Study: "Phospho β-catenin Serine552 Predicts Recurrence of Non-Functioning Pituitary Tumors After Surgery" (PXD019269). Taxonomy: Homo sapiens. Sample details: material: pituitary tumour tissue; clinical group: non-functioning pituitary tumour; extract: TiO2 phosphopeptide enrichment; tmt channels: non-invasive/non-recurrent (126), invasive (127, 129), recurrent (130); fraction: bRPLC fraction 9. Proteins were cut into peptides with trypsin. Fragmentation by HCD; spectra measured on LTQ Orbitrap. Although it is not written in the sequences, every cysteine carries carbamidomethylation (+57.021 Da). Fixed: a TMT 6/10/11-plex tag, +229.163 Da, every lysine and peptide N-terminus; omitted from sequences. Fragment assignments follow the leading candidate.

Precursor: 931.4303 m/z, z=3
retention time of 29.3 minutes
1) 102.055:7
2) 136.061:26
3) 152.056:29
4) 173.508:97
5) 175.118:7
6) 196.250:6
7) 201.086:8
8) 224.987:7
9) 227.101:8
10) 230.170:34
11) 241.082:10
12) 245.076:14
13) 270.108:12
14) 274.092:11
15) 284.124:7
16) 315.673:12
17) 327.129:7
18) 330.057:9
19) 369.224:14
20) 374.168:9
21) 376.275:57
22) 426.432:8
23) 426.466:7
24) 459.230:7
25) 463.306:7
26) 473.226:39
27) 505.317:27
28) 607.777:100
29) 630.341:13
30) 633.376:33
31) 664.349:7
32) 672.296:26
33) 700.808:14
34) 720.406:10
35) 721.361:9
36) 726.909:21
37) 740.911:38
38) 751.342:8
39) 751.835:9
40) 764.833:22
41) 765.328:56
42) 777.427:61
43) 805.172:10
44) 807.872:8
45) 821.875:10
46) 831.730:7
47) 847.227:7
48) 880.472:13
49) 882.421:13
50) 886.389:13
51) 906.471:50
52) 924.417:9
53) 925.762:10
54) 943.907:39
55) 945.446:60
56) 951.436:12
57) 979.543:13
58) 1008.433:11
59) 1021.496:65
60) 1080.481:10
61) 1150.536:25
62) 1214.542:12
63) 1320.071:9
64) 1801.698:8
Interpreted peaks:
102.055,E immonium
227.101,EP internal
230.170,whole tag
245.076,ED internal
270.108,PGD internal
284.124,GEP internal
315.673,b_3^2+
376.275,y_1
473.226,b_6^2+
505.317,y_2
607.777,b_9^2+
630.341,b_3
633.376,y_3
672.296,b_10^2+
700.808,b_11^2+
720.406,y_4
765.328,b_12^2+
777.427,y_5
821.875,b_13^2+
886.389,b_14^2+
906.471,y_6
924.417,y_15^2+
943.907,b_15^2+
945.446,b_6
1008.433,b_16^2+
1021.496,y_7
1150.536,y_8
1214.542,b_9
Call: REDEGEPGDEGQ[Deamidated]LEDEGSQEK, 98%
PTMs: deamidation on Q12 | Calculated mass: 2791.2674 Da | Precursor mass error: +0.6 ppm | Cleavages seen: 14 of 20 | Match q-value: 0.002 | Taxon: Homo sapiens | Measured neutral mass: 2791.269 Da | Order taken from the database: R1-D3, E4-E6, P7-D9